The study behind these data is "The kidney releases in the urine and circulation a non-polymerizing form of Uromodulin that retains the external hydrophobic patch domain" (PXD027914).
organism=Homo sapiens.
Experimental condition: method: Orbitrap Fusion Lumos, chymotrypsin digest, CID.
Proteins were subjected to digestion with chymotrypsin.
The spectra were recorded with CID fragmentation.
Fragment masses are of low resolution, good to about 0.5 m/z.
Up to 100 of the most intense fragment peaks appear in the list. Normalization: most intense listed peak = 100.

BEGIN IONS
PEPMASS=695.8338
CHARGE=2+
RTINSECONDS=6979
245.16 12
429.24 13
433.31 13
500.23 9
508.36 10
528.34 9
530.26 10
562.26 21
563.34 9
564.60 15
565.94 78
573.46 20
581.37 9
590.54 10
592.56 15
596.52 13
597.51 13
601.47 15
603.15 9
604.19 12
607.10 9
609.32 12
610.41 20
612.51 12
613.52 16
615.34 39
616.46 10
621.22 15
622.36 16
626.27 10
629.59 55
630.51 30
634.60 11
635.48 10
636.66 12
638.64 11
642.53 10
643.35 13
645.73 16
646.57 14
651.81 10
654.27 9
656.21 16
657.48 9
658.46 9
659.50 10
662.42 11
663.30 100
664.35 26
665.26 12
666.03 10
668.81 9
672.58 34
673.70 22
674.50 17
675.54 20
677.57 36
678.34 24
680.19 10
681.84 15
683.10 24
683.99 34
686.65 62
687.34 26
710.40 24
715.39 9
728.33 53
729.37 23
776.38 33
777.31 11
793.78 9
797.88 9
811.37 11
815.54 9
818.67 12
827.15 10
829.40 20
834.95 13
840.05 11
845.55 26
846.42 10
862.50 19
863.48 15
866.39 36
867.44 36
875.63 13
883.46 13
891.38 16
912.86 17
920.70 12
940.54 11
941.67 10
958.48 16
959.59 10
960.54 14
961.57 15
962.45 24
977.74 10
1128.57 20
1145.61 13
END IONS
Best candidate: VESIADLTEGLED
Reliability: confident, 99%
Modified residues: none; Elemental formula: C58H95N13O26; Monoisotopic mass: 1389.6511 Da; Precursor error: +1.4 ppm; Matched intensity: 30%; Backbone bonds with an ion: 7 of 12; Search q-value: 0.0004; Precursor neutral mass: 1389.653 Da; Order not fixed by the main ion series: V1-I4, G10-L11, E12-D13
Peak identities: b4+ at 429.24, y4+ at 433.31, b5+ at 500.23, y5+ at 562.26, y5+ isotope at 563.34, b6+ at 615.34, b6+ isotope at 616.46, y6+ at 663.30, y6+ isotope at 664.35, precursor-H2O++ at 686.65, b7-H2O+ at 710.40, b7+ at 728.33, b7+ isotope at 729.37, y7+ at 776.38, y7+ isotope at 777.31, b8+ at 829.40, y8+ at 891.38, b9+ at 958.48, b9+ isotope at 959.59, y9+ at 962.45, b11+ at 1128.57